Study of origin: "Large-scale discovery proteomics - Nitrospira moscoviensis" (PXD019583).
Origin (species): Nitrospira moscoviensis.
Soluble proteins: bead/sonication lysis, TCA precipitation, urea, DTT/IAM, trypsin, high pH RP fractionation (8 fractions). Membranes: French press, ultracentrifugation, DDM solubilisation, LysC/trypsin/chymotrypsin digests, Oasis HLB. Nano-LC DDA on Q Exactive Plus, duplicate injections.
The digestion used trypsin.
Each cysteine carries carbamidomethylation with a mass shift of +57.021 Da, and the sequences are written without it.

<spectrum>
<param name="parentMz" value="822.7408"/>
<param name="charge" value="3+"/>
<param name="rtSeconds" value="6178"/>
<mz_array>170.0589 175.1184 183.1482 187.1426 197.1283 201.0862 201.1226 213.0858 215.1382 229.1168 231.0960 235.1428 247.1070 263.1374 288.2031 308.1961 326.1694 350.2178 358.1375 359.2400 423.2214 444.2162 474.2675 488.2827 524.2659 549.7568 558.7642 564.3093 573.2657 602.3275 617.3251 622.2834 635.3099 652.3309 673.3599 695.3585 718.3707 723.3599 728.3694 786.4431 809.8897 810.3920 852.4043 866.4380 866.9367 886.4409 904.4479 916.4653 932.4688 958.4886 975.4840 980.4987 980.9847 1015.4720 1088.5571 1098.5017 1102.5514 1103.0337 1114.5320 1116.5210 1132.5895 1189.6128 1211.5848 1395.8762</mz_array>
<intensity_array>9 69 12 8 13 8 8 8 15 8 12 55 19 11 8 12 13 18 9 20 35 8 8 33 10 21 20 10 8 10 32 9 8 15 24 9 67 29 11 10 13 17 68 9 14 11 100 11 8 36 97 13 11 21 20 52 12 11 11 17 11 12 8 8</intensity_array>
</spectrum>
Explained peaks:
y1+: 175.1184
y2+: 288.2031
y3+: 359.2400
y4+: 488.2827
y5+: 617.3251
y6+: 718.3707
y7+: 904.4479
y8+: 975.4840
y9+: 1088.5571
y10+: 1189.6128
y19++: 1102.5514
b2+: 263.1374
b10+: 1114.5320
y7-H2O+: 886.4409
y7-NH3++: 444.2162
a2+: 235.1428
int(TI-CO): 187.1426
int(VP): 197.1283
int(AE): 201.0862
int(ID-CO): 201.1226
int(TE-H2O): 213.0858
int(TI): 215.1382
int(ID): 229.1168
int(TE): 231.0960
int(PPI): 308.1961
int(PID): 326.1694
int(PPID): 423.2214
int(PPIDT): 524.2659
int(PPIDTQ): 652.3309
Candidate sequences:
  YVPPIDTQAEYTIAWTEEALR (confidence 0.99)
Mods: none | Elemental formula: C113H168N26O36 | Mass error: -4.4 ppm | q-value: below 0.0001 | Stretches of unproven order: Y1-V2, P3-E10